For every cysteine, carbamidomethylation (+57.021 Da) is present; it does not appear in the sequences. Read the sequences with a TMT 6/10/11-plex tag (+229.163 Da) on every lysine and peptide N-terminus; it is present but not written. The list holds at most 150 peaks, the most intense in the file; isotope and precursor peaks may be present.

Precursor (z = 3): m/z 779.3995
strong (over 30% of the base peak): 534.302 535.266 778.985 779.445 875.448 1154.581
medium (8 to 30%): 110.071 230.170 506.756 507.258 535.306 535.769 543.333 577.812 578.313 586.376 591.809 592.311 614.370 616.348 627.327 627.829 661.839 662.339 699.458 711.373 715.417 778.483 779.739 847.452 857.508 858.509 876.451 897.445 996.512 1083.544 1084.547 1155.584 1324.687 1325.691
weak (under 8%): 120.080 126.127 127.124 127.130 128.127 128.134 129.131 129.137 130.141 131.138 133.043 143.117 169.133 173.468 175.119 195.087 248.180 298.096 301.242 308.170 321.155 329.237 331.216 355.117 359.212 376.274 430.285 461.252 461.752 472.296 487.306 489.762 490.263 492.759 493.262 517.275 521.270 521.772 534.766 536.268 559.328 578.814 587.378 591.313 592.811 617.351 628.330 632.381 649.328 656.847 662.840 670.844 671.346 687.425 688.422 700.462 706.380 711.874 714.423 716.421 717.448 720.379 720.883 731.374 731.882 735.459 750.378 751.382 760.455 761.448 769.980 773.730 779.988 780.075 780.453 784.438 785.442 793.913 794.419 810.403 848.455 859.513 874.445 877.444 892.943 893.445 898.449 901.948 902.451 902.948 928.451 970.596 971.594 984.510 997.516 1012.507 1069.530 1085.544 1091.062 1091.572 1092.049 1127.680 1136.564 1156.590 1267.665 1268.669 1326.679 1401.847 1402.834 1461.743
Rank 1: VTEGVCHGIASVFTDPVYR (confidence 0.99)
Modified residues: only the fixed ones
Mass error: -2.9 ppm
Bonds covered: 16 of 18
Protein: N-acetyltransferase-like protein (CTHT_0036120, G0S7A1)
Position in protein: 130-148
Neutral mass: 2335.177 Da
Residues the ladder does not order: P16-Y18
Fragment annotation: 110.071 -> imm H; 120.080 -> imm F; 126.127 -> reporter; 127.124 -> reporter; 127.130 -> reporter; 128.127 -> reporter; 128.134 -> reporter; 129.131 -> reporter; 129.137 -> reporter; 130.141 -> reporter; 131.138 -> reporter; 133.043 -> imm C(cam); 175.119 -> y(1); 195.087 -> int. HG; 230.170 -> tag ion; 298.096 -> int. CH; 301.242 -> a(1); 308.170 -> int. HGI; 321.155 -> y(2)-NH3; 329.237 -> b(1); 355.117 -> int. CHG; 430.285 -> b(2); 506.756 -> b(7)^2+; 507.258 -> b(7)^2+ M+1; 517.275 -> y(4)-NH3; 534.302 -> y(4); 535.266 -> b(8)^2+; 535.306 -> y(4) M+1; 535.769 -> b(8)^2+ M+1; 536.268 -> b(8)^2+ M+2; 559.328 -> b(3); 591.809 -> b(9)^2+; 592.311 -> b(9)^2+ M+1; 592.811 -> b(9)^2+ M+2; 616.348 -> b(4); 617.351 -> b(4) M+1; 627.327 -> b(10)^2+; 627.829 -> b(10)^2+ M+1; 628.330 -> b(10)^2+ M+2; 649.328 -> y(5); 661.839 -> b(11)-H2O^2+; 662.339 -> b(11)-H2O^2+ M+1; 662.840 -> b(11)-H2O^2+ M+2; 670.844 -> b(11)^2+; 671.346 -> b(11)^2+ M+1; 687.425 -> a(5); 688.422 -> a(5) M+1; 711.373 -> b(12)-H2O^2+; 711.874 -> b(12)-H2O^2+ M+1; 715.417 -> b(5); 716.421 -> b(5) M+1; 720.379 -> b(12)^2+; 720.883 -> b(12)^2+ M+1; 731.374 -> y(13)^2+; 731.882 -> y(13)^2+ M+1; 750.378 -> y(6); 751.382 -> y(6) M+1; 773.730 -> precursor-NH3^3+; 793.913 -> b(13)^2+; 794.419 -> b(13)^2+ M+1; 847.452 -> a(6); 848.455 -> a(6) M+1; 875.448 -> b(6); 876.451 -> b(6) M+1; 892.943 -> b(15)-H2O^2+; 893.445 -> b(15)-H2O^2+ M+1; 897.445 -> y(7); 898.449 -> y(7) M+1; 901.948 -> b(15)^2+; 902.451 -> b(15)^2+ M+1; 902.948 -> b(15)^2+ M+2; 984.510 -> a(7); 996.512 -> y(8); 997.516 -> y(8) M+1; 1012.507 -> b(7); 1069.530 -> b(8); 1083.544 -> y(9); 1084.547 -> y(9) M+1; 1085.544 -> y(9) M+2; 1136.564 -> y(10)-H2O; 1154.581 -> y(10); 1155.584 -> y(10) M+1; 1156.590 -> y(10) M+2; 1267.665 -> y(11); 1268.669 -> y(11) M+1; 1324.687 -> y(12); 1325.691 -> y(12) M+1; 1461.743 -> y(13)

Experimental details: Sample from Thermochaetoides thermophila. Sample conditions: strain: CGMCC 3.17990; material: mycelium; medium: CCM medium; time: 3 days growth; temperature: 30, 50 and 55 °C mixed in one TMT set; fraction: 11. Enzymatic digestion was performed using trypsin. Instrument: Q Exactive Plus; fragmentation: HCD.